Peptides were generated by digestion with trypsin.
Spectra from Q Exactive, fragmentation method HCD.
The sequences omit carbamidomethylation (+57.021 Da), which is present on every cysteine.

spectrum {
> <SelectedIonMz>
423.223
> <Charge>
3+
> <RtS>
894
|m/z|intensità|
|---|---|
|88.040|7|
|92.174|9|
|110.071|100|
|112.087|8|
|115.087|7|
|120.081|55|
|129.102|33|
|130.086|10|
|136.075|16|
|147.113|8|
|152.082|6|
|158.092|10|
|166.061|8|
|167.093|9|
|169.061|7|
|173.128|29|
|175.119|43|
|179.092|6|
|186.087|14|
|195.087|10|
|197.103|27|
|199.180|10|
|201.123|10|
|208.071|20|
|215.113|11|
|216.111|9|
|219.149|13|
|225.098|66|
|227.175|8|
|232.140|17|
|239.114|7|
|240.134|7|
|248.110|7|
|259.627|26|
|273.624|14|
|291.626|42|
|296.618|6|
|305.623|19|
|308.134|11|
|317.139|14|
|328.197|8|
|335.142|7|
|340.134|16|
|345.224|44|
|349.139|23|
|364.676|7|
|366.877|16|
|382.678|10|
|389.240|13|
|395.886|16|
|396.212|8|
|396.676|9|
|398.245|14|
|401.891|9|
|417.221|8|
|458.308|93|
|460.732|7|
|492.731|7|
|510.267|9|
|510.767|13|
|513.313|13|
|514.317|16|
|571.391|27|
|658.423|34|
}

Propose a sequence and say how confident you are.
- SHM(+15.99)THSILLGR (0.99)

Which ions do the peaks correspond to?
110.07 H immonium, 112.09 R-NH3 immonium, 158.09 y1-NH3, 173.13 internal-SI-CO, 175.12 y1, 197.10 a2, 199.18 internal-IL-CO, 201.12 internal-SI, 215.11 y2-NH3, 225.10 b2, 227.18 internal-IL, 232.14 y2, 239.11 internal-TH, 296.62 b5-H2O(2+), 305.62 b5(2+), 308.13 b3-CH4SO, 328.20 y3-NH3, 340.13 b6-H2O(2+), 345.22 y3, 349.14 b6(2+), 389.24 y7-H2O(2+), 396.68 b7-H2O(2+), 398.25 y7(2+), 401.89 precursor-CH4SO(3+), 417.22 precursor-H2O(3+), 458.31 y4, 571.39 y5, 658.42 y6

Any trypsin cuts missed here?
It has none.

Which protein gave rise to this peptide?
Lipoprotein (VSAL_I1883, B6EGI8), residues 226 to 236.